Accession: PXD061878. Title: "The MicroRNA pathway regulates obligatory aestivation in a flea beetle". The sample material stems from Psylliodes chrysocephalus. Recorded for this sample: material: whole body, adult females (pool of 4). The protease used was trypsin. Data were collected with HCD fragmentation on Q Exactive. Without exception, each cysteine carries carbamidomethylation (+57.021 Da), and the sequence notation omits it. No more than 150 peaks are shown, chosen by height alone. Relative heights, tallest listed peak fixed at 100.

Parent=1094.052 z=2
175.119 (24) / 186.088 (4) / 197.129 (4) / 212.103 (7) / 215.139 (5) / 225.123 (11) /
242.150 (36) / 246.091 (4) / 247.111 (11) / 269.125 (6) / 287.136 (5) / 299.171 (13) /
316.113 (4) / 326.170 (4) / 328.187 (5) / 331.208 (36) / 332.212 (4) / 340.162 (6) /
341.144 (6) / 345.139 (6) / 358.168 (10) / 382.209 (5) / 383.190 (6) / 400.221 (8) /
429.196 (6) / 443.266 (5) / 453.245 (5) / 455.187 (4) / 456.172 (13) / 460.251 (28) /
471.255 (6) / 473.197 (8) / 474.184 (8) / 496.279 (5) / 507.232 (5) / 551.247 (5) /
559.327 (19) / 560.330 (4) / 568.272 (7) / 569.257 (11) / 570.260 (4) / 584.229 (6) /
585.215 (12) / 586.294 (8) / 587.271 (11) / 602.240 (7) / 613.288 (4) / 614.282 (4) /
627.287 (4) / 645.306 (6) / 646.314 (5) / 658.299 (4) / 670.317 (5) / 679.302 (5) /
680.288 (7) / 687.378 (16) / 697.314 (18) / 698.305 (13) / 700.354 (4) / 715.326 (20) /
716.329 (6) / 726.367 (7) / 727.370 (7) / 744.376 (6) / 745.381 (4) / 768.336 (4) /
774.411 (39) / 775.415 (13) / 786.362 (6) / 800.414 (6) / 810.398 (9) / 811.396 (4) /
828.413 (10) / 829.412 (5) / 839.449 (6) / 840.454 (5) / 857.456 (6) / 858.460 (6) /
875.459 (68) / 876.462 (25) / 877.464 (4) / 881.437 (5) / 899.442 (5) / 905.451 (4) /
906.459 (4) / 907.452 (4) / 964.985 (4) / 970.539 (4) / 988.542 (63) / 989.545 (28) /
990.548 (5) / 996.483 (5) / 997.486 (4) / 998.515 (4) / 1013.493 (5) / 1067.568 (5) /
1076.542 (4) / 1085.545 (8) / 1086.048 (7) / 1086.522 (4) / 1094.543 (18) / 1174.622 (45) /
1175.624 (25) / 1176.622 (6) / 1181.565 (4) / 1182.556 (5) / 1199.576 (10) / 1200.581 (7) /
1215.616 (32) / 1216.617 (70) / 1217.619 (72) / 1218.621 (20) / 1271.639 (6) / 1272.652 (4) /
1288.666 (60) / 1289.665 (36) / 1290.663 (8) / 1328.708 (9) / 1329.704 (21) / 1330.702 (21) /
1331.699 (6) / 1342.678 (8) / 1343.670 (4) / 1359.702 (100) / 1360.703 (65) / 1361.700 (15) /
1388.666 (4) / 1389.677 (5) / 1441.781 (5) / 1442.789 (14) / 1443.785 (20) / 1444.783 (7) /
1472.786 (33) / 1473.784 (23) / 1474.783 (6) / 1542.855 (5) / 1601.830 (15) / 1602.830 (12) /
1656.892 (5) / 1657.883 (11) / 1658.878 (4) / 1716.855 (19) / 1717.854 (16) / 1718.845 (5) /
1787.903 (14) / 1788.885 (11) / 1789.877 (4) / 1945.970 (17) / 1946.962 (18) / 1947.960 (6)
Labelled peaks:
y1 175.12
y3 331.21
y4 460.25
y6 687.38
y7 774.41
y8 875.46
y9 988.54
y10 1174.62
y11 1288.67
y12 1359.70
y13 1472.79
y14 1601.83
y15 1716.86
y16 1787.90
y18 1945.97
b2 242.15
b3 299.17
b4 400.22
b5 471.26
b7 715.33
b8 828.41
b9 899.44
b10 1013.49
b11 1199.58
y8-H2O 857.46
y9-H2O 970.54
y11-NH3 1271.64
y12-NH3 1342.68
b2-NH3 225.12
b4-H2O 382.21
b4-NH3 383.19
b5-H2O 453.25
b6-H2O 568.27
b6-NH3 569.26
b7-H2O 697.31
b7-NH3 698.31
b8-H2O 810.40
b9-H2O 881.44
b11-H2O 1181.57
a8 800.41
p-NH3(2+) 1085.55
int QG 186.09
int LT-H2O 197.13
int LT 215.14
int QGT-H2O 269.13
int QGT 287.14
int ADE 316.11
int GTAD 345.14
int ADEI 429.20
y3 isotope 332.21
b6-NH3 isotope 570.26
b7 isotope 716.33
y7 isotope 775.42
b8-H2O isotope 811.40
b8 isotope 829.41
y8-H2O isotope 858.46
y8 isotope 876.46
y8 2nd isotope 877.46
y9 isotope 989.55
y9 2nd isotope 990.55
p-NH3(2+) isotope 1086.05
y10 isotope 1175.62
y10 2nd isotope 1176.62
b11 isotope 1200.58
y11-NH3 isotope 1272.65
y11 isotope 1289.67
y11 2nd isotope 1290.66
y12-NH3 isotope 1343.67
y12 isotope 1360.70
y12 2nd isotope 1361.70
y13 isotope 1473.78
y13 2nd isotope 1474.78
y14 isotope 1602.83
y15 isotope 1717.85
y15 2nd isotope 1718.85
y18 isotope 1946.96
y18 2nd isotope 1947.96
Interpretation: IQGTADEIANWLTSQVEGVR
Assignment confidence: very high
Chemical formula: C94H151N27O33 | Matched intensity: 64% | Bonds covered: 16 of 19 | Protein: NodB homology domain-containing protein (PSYICH_LOCUS761, A0A9P0G6C4) | Location: 245-264 | Observed mass: 2186.089 Da